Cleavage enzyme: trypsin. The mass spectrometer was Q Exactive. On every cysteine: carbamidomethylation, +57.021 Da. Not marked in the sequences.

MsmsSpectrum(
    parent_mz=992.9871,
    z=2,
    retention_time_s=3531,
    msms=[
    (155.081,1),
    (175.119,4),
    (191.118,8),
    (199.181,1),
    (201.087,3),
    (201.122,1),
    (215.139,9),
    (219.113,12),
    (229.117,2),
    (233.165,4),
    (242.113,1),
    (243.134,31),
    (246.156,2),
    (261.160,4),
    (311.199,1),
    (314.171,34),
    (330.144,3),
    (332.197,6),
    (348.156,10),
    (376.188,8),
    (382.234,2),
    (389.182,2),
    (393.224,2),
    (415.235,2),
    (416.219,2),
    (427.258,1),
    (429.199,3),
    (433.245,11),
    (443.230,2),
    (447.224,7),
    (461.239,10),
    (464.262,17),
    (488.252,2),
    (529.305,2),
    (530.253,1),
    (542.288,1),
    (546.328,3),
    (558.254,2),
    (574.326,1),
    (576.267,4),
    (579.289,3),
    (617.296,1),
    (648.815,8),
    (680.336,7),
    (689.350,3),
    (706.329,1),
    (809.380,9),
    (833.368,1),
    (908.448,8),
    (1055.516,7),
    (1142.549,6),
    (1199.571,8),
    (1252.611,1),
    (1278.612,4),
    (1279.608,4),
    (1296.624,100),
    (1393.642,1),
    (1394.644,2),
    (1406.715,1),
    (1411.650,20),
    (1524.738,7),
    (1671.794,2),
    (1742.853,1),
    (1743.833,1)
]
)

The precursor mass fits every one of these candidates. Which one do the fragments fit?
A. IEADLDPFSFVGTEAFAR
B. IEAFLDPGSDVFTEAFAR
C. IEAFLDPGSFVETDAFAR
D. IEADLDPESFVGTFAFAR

C fits best.

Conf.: near certain, 99%
Annotation: int. PG 155.081, y1 175.119, int. AF-CO 191.118, int. EA 201.087, int. LD-CO 201.122, a2 215.139, int. AF 219.113, int. LD 229.117, int. FL-CO 233.165, int. PGS 242.113, b2 243.134, y2 246.156, int. FL 261.160, b3 314.171, int. EAF-H2O 330.144, int. AFL 332.197, int. EAF 348.156, int. FLD 376.188, int. PGSF 389.182, y3 393.224, a4 433.245, b4-H2O 443.230, int. AFLD 447.224, b4 461.239, y4 464.262, int. PGSFV 488.252, a5 546.328, b5 574.326, y5 579.289, int. PGSFVE 617.296, y12^2 648.815, y6 680.336, b6 689.350, y13^2 706.329, y7 809.380, y8 908.448, y9 1055.516, y10 1142.549, y11 1199.571, y12-H2O 1278.612, y12-H2O 13C 1279.608, y12 1296.624, y13-H2O 1393.642, y13-H2O 13C 1394.644, y13 1411.650, y14 1524.738, y15 1671.794, y16 1742.853